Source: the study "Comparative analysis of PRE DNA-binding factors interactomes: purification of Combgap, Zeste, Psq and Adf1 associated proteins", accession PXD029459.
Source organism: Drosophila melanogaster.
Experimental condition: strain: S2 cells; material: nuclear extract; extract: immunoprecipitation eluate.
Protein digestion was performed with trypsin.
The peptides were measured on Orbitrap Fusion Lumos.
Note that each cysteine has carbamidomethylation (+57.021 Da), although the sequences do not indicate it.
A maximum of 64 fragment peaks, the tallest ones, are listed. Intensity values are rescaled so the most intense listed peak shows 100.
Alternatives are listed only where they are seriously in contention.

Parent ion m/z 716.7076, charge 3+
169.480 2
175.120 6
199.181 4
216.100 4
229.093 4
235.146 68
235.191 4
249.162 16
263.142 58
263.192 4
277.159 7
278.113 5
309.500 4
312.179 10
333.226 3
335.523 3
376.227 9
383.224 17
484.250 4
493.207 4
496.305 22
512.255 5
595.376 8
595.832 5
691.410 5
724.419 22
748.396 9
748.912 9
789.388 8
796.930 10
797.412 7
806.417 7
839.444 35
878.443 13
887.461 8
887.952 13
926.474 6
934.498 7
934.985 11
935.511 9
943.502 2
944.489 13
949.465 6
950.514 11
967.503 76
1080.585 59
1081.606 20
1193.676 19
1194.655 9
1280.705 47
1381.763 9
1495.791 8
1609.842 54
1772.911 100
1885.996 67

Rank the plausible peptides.
VYIYNNTSIIQDEVLAHR - 99%

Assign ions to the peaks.
y1 = 175.120, internal-NT = 216.100, a2 = 235.146, internal-YI-28 = 249.162, b2 = 263.142, internal-YI = 277.159, y2 = 312.179, b3 = 376.227, y3 = 383.224, y8(2+) = 484.250, internal-YNNT = 493.207, y4 = 496.305, y5 = 595.376, y6 = 724.419, y13(2+) = 748.396, y7 = 839.444, y15-17(2+) = 878.443, y16-18(2+) = 934.498, y16-17(2+) = 934.985, y16(2+) = 943.502, y8 = 967.503, y9 = 1080.585, y10 = 1193.676, y11 = 1280.705, y12 = 1381.763, y13 = 1495.791, y14 = 1609.842, y15 = 1772.911, y16 = 1885.996

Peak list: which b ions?
b2 and b3.

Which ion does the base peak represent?
The peak at m/z 1772.911 is the ion y15, which here means the last 15 residues (YNNTSIIQDEVLAHR), charge 1+.

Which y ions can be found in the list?
y1, y2, y3, y4, y5, y6, y7, y8, y9, y10, y11, y12, y13, y14, y15 and y16.

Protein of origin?
DNA-directed RNA polymerases I and III subunit RPAC1 (Polr1C, Q9VMX3), residues 84 to 101.